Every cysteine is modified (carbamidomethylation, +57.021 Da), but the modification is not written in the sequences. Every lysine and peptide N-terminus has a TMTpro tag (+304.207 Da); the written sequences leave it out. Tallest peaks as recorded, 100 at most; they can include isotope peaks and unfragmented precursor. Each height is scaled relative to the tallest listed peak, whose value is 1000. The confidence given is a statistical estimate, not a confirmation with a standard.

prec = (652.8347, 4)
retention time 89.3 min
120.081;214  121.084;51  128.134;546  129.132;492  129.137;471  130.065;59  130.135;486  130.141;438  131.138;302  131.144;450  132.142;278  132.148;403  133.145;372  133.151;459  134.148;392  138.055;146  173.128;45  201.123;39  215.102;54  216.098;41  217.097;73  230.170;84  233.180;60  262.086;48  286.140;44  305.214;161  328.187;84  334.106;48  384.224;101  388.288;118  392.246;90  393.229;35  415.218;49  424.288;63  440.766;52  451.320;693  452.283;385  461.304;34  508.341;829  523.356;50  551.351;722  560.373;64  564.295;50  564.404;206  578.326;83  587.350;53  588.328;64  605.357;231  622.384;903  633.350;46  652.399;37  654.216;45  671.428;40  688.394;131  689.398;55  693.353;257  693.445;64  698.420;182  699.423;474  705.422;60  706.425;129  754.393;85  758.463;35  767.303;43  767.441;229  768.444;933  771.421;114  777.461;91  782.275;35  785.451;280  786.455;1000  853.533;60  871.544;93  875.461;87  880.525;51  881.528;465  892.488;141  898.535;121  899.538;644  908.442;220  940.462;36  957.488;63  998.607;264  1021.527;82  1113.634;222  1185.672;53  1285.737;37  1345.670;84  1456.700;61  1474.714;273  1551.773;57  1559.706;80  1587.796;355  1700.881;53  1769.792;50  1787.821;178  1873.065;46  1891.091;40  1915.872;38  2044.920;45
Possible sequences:
* SWDTNLIECNLDQELK, carrying a sodium ion in place of a proton (+21.982 Da) at an undetermined site | 0.90
Organism: Rattus norvegicus
Ions assigned: {"128.134": "tag reporter", "129.132": "tag reporter", "129.137": "tag reporter", "130.135": "tag reporter", "130.141": "tag reporter", "131.138": "tag reporter", "131.144": "tag reporter", "132.142": "tag reporter", "132.148": "tag reporter", "133.145": "tag reporter", "133.151": "tag reporter", "134.148": "tag reporter", "305.214": "intact tag", "392.246": "b(1)", "451.320": "y(1)", "564.404": "y(2)", "578.326": "b(2)", "693.353": "b(3)", "693.445": "y(3)", "908.442": "b(5)", "1021.527": "b(6)", "1456.700": "y(9)-H2O", "1474.714": "y(9)", "1559.706": "b(10)", "1587.796": "y(10)", "1700.881": "y(11)", "1787.821": "b(12)", "1915.872": "b(13)", "2044.920": "b(14)"}

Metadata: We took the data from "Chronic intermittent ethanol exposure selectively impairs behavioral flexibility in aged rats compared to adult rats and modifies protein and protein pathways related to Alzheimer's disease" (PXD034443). The sample was taken from Rattus norvegicus. Proteins were proteolysed with trypsin. MS/MS acquired on Q Exactive HF.